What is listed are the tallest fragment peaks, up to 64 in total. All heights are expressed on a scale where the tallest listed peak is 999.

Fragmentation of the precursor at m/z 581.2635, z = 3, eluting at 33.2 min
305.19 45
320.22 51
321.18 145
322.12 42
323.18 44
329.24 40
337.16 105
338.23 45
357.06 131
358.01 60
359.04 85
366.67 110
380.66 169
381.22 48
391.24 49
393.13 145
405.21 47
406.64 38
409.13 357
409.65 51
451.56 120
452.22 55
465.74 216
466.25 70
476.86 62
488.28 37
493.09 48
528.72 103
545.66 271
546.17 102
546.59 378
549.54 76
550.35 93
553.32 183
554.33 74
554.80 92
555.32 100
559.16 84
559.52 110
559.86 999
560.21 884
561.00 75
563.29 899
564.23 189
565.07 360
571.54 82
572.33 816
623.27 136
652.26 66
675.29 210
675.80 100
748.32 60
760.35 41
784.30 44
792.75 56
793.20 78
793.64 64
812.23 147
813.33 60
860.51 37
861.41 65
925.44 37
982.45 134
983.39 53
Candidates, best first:
1. [+304.2071]-SC[+57.0215]AHGIC[+57.0215]GSDAM[+15.9949]R | 99%
PTMs: a TMTpro tag on the N-terminus, carbamidomethylation on C2, carbamidomethylation on C7 and oxidation on M12
Bond coverage: 7 of 12
Fragment ions: 393.13 = y3, 652.26 = y6, 812.23 = y7, 406.64 = y7^2+, 925.44 = y8, 982.45 = y9, 559.86 = y10^2+, 623.27 = b3, 760.35 = b4, 380.66 = b4^2+, 409.13 = b5^2+, 465.74 = b6^2+, 545.66 = b7^2+, 675.29 = b10^2+, 784.30 = b12^2+, 813.33 = y7 isotope, 983.39 = y9 isotope

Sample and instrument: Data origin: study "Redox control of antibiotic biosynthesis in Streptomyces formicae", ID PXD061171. Material from Streptomyces formicae was analysed. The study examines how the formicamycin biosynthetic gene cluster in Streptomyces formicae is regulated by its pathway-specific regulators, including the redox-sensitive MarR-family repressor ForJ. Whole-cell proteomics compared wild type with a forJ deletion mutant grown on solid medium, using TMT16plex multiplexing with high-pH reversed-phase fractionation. The peptides result from digestion with trypsin. The instrument in this experiment was Orbitrap Eclipse; ions were fragmented by CID. Expect fragment mass errors of up to 0.5 m/z.